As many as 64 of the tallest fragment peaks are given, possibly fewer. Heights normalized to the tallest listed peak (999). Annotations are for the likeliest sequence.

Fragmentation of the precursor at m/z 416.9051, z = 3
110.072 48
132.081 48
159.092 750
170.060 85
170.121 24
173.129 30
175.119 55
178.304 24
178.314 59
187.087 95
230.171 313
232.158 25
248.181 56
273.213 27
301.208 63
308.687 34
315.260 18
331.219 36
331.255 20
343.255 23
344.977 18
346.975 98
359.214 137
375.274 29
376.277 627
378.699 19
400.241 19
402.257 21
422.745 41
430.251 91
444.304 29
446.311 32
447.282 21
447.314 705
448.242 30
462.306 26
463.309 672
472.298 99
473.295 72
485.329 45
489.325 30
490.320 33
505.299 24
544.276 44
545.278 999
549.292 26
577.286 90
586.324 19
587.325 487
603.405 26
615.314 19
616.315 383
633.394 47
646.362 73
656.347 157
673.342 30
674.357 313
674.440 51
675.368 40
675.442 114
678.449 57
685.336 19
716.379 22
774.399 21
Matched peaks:
| m/z | ion |
|---|---|
| 376.277 | y1 +K[TMT6plex] |
| 447.314 | y2 +A |
| 633.394 | y3 +W |
| 301.208 | b1 +[TMT6plex]-A |
| 430.251 | b2 +E |
| 545.278 | b3 +D |
| 616.315 | b4 +A |
| 308.687 | y3-17(2+) |
| 273.213 | a1 |
| 402.257 | a2 |
| 159.092 | imm W |
| 230.171 | cleaved tag |
Best candidate: [TMT6plex]-AEDAWAK[TMT6plex], probability 0.99
Molecular formula: C51[13C]8H91N11[15N]2O16
Monoisotopic mass: 1247.6916 Da
Bond coverage: 6 of 6
Precursor neutral mass: 1247.693 Da

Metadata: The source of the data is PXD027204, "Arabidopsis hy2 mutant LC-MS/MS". The material is from Arabidopsis thaliana. Seedlings lysed in urea/SDS buffer, FASP digestion, TMT6 labelling, offline pre-fractionation on Ultimate 3000, nano-LC-MS/MS on Orbitrap Fusion Lumos with EASY-nLC; Proteome Discoverer 2.1 and Scaffold Q+. Sample conditions: strain: Col-4; material: seedlings; genotype: wild type; medium: half-strength Murashige and Skoog, 1% sucrose, agar; fraction: 5. Digest: trypsin. Spectra were acquired by HCD fragmentation; the instrument was Orbitrap Fusion Lumos.